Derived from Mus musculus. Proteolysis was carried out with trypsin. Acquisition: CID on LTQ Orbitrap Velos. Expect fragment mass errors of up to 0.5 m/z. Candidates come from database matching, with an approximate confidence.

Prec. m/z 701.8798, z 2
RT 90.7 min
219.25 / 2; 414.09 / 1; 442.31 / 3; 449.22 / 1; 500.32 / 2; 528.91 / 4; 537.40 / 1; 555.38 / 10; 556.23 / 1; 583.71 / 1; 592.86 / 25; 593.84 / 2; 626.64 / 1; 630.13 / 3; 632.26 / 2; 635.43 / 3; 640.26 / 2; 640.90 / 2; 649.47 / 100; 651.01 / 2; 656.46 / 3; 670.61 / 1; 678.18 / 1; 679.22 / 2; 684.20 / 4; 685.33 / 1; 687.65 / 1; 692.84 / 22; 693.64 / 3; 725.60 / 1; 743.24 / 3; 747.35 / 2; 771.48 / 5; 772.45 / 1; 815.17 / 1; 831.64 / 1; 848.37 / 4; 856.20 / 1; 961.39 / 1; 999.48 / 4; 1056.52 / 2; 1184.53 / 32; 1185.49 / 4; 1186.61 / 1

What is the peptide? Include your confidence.
(tmt)-IVITDC(nem)GQLS (confident)

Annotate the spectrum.
b8: 1184.53
precursor-H2O^2: 692.84
b3: 555.38
b5: 771.48
b6: 999.48
b8 M+1: 1185.49
y7: 848.37
b4: 656.46
b2: 442.31
b7: 1056.52
b5 M+1: 772.45
b3 M+1: 556.23